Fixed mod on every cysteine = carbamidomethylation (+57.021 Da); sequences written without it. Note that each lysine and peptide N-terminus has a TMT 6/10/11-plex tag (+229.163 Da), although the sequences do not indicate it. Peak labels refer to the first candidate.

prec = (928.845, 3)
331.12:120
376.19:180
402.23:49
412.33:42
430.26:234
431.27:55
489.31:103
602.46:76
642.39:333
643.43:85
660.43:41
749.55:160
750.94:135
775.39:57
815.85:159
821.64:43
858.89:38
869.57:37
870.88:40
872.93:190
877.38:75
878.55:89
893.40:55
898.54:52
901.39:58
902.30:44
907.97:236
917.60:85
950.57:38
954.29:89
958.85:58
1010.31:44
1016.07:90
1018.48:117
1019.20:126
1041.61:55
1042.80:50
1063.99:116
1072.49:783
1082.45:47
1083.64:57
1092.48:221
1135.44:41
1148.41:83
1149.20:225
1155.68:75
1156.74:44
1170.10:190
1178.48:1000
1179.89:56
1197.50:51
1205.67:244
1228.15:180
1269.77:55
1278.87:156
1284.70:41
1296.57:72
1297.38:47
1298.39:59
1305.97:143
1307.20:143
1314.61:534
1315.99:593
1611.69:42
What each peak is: 376.19 = y_1, 489.31 = y_2, 602.46 = y_3, 749.55 = y_4, 878.55 = y_5, 1041.61 = y_6, 1155.68 = y_7, 1284.70 = y_8, 821.64 = y_9++, 901.39 = y_10++, 1072.49 = y_13++, 1178.48 = y_15++, 1228.15 = y_16++, 331.12 = b_1, 430.26 = b_2, 642.39 = b_4, 869.57 = b_6, 750.94 = b_9++, 815.85 = b_10++, 872.93 = b_11++, 954.29 = b_12++, 1018.48 = b_13++, 1092.48 = b_14++, 1148.41 = b_15++, 412.33 = b_2-H2O, 402.23 = a_2, 431.27 = b_2 iso1, 643.43 = b_4 iso1, 1156.74 = y_7 iso1
Possible sequences: {"TVPDLNNCKENYEFLIK": "confident"}
Mods: only the fixed ones; Formula: C117[13C]12H205N26[15N]3O36S; Theoretical neutral mass: 2783.5136 Da; Matched intensity: 55%; Bond coverage: 14 of 16; Protein: Chromo domain-containing protein 1 (CHD1, P32657); Precursor neutral mass: 2783.513 Da

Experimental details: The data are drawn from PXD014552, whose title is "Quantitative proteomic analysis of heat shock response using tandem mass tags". Sample origin: Saccharomyces cerevisiae. Sample details: run type: fraction series; method: TMT 2-plex, multinotch SPS-MS3, Orbitrap Fusion; fraction: super-fraction 9. Fragment tolerance: 0.5 m/z.